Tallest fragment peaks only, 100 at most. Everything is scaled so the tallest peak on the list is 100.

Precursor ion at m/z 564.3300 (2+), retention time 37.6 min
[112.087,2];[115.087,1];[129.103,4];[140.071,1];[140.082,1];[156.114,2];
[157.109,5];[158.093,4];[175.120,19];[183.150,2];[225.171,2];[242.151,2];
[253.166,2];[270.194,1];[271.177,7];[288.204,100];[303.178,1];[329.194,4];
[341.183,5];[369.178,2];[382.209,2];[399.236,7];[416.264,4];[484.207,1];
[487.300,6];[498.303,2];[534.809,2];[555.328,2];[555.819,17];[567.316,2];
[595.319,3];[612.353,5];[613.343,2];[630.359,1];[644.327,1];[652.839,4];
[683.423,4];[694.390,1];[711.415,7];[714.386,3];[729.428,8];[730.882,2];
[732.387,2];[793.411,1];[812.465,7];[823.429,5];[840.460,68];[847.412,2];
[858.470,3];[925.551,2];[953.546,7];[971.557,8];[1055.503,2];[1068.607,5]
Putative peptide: RIEVNVELR [80%]; or RLEVNVEIR [15%]
Observed mass: 1126.645 Da
Labelled peaks for the leading candidate:
175.12	y1 +R
288.20	y2 +L
630.36	y5 +NVE
729.43	y6 +V
858.47	y7 +E
971.56	y8 +I
270.19	b2 +RI
399.24	b3 +E
498.30	b4 +V
612.35	b5 +N
711.42	b6 +V
840.46	b7 +E
953.55	b8 +L
157.11	y1-H2O
158.09	y1-NH3
271.18	y2-NH3
253.17	b2-NH3
382.21	b3-NH3
595.32	b5-NH3
694.39	b6-NH3
823.43	b7-NH3
683.42	a6
812.47	a7
925.55	a8
555.33	precursor-H2O++
555.82	precursor-NH3++
112.09	immonium R-NH3

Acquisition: Organism of origin: Homo sapiens. Method used for fragmentation: HCD.